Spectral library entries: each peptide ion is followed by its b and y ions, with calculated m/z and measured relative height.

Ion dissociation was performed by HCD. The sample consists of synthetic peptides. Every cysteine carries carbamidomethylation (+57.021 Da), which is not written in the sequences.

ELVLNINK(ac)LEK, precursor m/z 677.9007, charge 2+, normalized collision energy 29
1) 147.113=70 y1
2) 243.134=880 b2
3) 276.155=70 y2
4) 342.202=380 b3
5) 389.239=80 y3
6) 450.761=20 y7^2+
7) 455.286=40 b4
8) 507.303=110 y8^2+
9) 556.837=60 y9^2+
10) 559.345=100 y4
11) 569.329=40 b5
12) 673.388=470 y5
13) 682.413=20 b6
14) 786.472=390 y6
15) 796.456=20 b7
16) 900.515=1000 y7
17) 966.562=20 b8
18) 1013.599=900 y8
19) 1112.667=330 y9

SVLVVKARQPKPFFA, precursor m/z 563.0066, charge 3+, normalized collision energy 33
1) 187.108=830 b2
2) 237.123=210 y2
3) 300.192=390 b3
4) 384.192=30 y3
5) 399.260=90 b4
6) 427.285=20 b8^2+
7) 481.245=320 y4
8) 491.314=20 b9^2+
9) 531.298=60 y9^2+
10) 595.346=270 y10^2+
11) 603.888=30 b11^2+
12) 644.880=770 y11^2+
13) 652.414=10 b12^2+
14) 694.414=650 y12^2+
15) 697.461=20 b7
16) 725.948=50 b13^2+
17) 750.956=1000 y13^2+
18) 799.482=10 b14^2+
19) 800.490=10 y14^2+
20) 990.552=30 y8
21) 1061.589=70 y9
22) 1189.684=50 y10
23) 1288.752=30 y11

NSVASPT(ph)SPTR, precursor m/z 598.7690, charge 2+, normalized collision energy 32
1) 175.119=120 y1
2) 202.082=840 b2
3) 301.151=1000 b3
4) 369.663=280 y6^2+
5) 372.188=230 b4
6) 373.219=390 y3
7) 413.179=100 y7^2+
8) 460.251=440 y4
9) 738.318=210 y6
10) 825.350=350 y7
11) 896.387=900 y8
12) 995.456=240 y9

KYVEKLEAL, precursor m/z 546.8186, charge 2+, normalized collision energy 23
1) 132.102=67 y1
2) 203.139=236 y2
3) 292.166=236 b2
4) 332.182=56 y3
5) 381.231=22 b6^2+
6) 391.234=157 b3
7) 445.266=34 y4
8) 445.753=225 b7^2+
9) 481.271=742 b8^2+
10) 482.771=34 y8^2+
11) 520.277=157 b4
12) 573.361=112 y5
13) 648.372=67 b5
14) 702.403=213 y6
15) 761.456=112 b6
16) 801.472=674 y7
17) 890.498=225 b7
18) 961.535=56 b8
19) 964.535=1000 y8

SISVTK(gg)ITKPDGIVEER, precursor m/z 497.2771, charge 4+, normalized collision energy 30
1) 175.119=180 y1
2) 201.123=610 b2
3) 266.640=200 y4^2+
4) 288.155=260 b3
5) 304.162=450 y2
6) 358.217=230 b9^3+
7) 433.204=900 y3
8) 457.733=350 y8^2+
9) 488.271=60 b5
10) 500.279=100 y12^3+
11) 521.780=240 y9^2+
12) 532.273=1000 y4
13) 533.962=500 y13^3+
14) 572.304=300 y10^2+
15) 595.995=60 y15^3+
16) 628.846=370 y11^2+
17) 671.372=50 b12^2+
18) 702.378=280 y6
19) 730.409=50 b6
20) 749.915=280 y12^2+
21) 800.439=820 y13^2+
22) 817.405=80 y7
23) 843.493=50 b7
24) 914.458=780 y8
25) 944.541=50 b8
26) 1143.600=80 y10